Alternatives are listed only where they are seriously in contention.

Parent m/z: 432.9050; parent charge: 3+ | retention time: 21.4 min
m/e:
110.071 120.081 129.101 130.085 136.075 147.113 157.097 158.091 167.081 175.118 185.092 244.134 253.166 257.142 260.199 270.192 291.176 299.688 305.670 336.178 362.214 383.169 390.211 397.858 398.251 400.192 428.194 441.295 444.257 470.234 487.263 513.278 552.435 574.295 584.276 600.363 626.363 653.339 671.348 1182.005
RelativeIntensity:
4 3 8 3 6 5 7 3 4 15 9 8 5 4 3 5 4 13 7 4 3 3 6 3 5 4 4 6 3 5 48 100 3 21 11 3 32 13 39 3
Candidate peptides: {"LRQDLPSPNTR": 0.99}
PTMs: none
Molecular formula: C54H93N19O18
Explained intensity: 78%
Species: Toxoplasma gondii
Neutral mass: 1295.693 Da
Ion assignments: 513.278 (b4) | 487.263 (y4) | 671.348 (y6) | 626.363 (b5) | 574.295 (y5) | 175.118 (y1) | 653.339 (y6-H2O) | 185.092 (internal-PS) | 244.134 (y4++) | 157.097 (internal-PS-CO) | 390.211 (y3) | 270.192 (b2) | 253.166 (b2-NH3) | 470.234 (y4-NH3) | 398.251 (b3) | 400.192 (internal-RQD) | 167.081 (internal-PS-H2O) | 257.142 (b4++) | 336.178 (y6++) | 158.091 (y1-NH3) | 362.214 (b6++)

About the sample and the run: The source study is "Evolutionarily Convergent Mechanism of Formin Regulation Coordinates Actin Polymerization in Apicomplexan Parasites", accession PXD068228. The specimen is from Toxoplasma gondii ME49. Sample details: strain: ME49; extract: in-gel tryptic digest. Peptides were generated by digestion with trypsin. What were the spectra measured on? Orbitrap Eclipse.